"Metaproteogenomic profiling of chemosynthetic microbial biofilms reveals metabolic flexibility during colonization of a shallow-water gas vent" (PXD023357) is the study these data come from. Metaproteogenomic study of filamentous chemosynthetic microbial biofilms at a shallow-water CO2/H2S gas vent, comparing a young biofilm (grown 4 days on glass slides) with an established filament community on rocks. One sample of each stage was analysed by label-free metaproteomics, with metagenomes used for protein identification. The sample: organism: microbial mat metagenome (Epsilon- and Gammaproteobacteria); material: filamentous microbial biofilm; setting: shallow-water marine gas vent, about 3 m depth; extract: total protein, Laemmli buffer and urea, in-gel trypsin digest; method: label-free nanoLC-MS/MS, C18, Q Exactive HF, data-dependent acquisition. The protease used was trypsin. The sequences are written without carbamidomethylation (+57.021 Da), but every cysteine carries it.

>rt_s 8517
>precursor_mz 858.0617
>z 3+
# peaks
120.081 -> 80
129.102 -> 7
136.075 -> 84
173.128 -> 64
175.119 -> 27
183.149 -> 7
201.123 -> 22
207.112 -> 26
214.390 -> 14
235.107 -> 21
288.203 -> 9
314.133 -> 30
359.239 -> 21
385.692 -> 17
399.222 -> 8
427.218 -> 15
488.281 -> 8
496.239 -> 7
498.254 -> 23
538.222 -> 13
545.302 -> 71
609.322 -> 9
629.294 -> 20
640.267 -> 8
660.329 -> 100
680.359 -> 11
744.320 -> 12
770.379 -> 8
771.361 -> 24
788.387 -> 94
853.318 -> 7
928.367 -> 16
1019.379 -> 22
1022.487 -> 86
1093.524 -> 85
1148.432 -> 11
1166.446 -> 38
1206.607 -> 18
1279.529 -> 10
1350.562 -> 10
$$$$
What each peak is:
175.119 y(1)
288.203 y(2)
359.239 y(3)
488.281 y(4)
545.302 y(5)
660.329 y(6)
788.387 y(7)
1022.487 y(9)
1093.524 y(10)
201.123 b(2)
770.379 y(7)-18
771.361 y(7)-17
385.692 y(7)-18^2
173.128 a(2)
207.112 AY-28 internal
235.107 AY internal
399.222 VDLA internal
120.081 immonium F
136.075 immonium Y
Top candidate: SIPVDLAM[Oxidation]DDCFVAYAQN[Deamidated]GEALR
Assignment confidence: 0.85
PTMs: oxidation on M8 and deamidation on N18
Molecular formula: C110H170N28O39S2
Explained intensity: 74%
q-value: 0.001
Observed mass: 2571.163 Da
Stretches of unproven order: S1-I2, P3-V13, Y15-A16